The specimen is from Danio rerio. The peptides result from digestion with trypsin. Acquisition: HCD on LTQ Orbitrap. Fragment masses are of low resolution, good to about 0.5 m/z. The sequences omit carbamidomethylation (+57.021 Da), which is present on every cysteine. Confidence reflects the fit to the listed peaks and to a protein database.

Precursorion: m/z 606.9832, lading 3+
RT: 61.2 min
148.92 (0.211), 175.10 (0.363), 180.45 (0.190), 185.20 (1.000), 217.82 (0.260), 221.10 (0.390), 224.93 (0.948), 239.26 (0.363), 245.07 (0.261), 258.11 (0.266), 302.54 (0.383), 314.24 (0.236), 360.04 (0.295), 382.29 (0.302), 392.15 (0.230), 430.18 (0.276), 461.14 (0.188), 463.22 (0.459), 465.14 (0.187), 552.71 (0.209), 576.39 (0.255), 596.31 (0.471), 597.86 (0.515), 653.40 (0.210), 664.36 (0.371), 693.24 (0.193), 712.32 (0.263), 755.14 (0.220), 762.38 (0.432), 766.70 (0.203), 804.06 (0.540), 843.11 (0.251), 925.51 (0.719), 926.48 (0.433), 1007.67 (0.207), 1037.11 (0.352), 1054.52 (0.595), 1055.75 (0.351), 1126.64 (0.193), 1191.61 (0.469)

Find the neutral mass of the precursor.
Result 1817.928 Da; calc: (m/z − 1.00728) × 3.

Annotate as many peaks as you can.
175.10 y1 +R, 463.22 y4 +SNS, 576.39 y5 +I, 762.38 y7 +SV, 925.51 y8 +Y, 1054.52 y9 +E, 1191.61 y10 +H, 596.31 y10++, 653.40 y11++ +N, 804.06 y14++ +TSL, 314.24 b3 +VLT, 245.07 y2-NH3, 1126.64 b10-H2O, 185.20 a2, 430.18 y11-H2O+++ or y11-NH3+++, 926.48 y8 M+1

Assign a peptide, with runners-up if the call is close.
VLTSLNHEYSVISNSR
Certainty: 0.99
Also possible: none in contention

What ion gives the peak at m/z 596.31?
That's y10++ at m/z 596.31, in other words the last 10 residues (HEYSVISNSR), charge 2+.